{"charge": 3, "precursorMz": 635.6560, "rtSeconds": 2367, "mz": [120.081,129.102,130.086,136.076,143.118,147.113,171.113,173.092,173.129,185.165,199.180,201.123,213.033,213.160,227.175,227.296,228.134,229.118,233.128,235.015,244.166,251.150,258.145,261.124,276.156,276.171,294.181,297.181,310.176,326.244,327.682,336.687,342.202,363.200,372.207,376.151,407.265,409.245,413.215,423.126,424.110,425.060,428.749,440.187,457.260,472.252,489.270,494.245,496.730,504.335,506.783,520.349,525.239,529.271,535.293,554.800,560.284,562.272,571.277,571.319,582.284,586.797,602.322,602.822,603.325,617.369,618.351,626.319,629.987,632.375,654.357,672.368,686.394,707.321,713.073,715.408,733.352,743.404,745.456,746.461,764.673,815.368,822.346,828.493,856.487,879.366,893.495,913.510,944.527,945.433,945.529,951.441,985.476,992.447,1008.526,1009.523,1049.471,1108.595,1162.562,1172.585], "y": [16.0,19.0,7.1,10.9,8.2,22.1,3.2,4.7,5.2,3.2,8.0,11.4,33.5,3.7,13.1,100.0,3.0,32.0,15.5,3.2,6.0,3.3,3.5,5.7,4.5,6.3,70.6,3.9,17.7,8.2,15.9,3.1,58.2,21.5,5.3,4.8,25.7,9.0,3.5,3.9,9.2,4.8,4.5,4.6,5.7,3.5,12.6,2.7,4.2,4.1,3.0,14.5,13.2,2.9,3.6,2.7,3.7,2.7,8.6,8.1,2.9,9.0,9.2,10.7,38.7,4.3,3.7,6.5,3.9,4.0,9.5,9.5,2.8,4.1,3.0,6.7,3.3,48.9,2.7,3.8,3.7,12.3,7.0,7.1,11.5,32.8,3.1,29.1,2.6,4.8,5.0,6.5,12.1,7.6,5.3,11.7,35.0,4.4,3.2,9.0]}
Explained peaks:
- y1 +K, 147.113
- y2 +E, 276.156
- y3 +H, 413.215
- y4 +F, 560.284
- y5 +M[+15.9949], 707.321
- y6 +D, 822.346
- y7 +G, 879.366
- y7++, 440.187
- y8 +I, 992.447
- y8++, 496.730
- y9 +G, 1049.471
- y9++, 525.239
- y10 +I, 1162.562
- b4, 472.252
- b5 +V, 571.319
- b6 +T, 672.368
- b6++, 336.687
- b7 +A, 743.404
- b7++, 372.207
- b8 +I, 856.487
- b8++, 428.749
- b9 +G, 913.510
- b9++, 457.260
- y1-H2O, 129.102
- y1-NH3, 130.086
- y2-H2O, 258.145
- y7-CH4SO, 815.368
- y9-CH4SO, 985.476
- b6-H2O, 654.357
- b6-H2O++, 327.682
- b7-H2O++, 363.200
- a7, 715.408
- a8, 828.493
- p-NH3+++, 629.987
- int. GIG, 228.134
- immonium F, 120.081
Likeliest peptide: RDVTVTAIGIGDM[+15.9949]FHEK [high]
Modifications: oxidation on M13 | Molecular formula: C82H133N23O27S | Precursor error: -0.0 ppm | Bonds covered: 13 of 16 | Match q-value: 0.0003 | Order not fixed by the main ion series: R1-T4

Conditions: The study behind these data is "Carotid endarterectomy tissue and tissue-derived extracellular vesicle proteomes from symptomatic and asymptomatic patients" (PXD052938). Sample origin: Homo sapiens. The digesting enzyme was trypsin. MS instrument: Orbitrap Exploris 480 | fragmentation: HCD.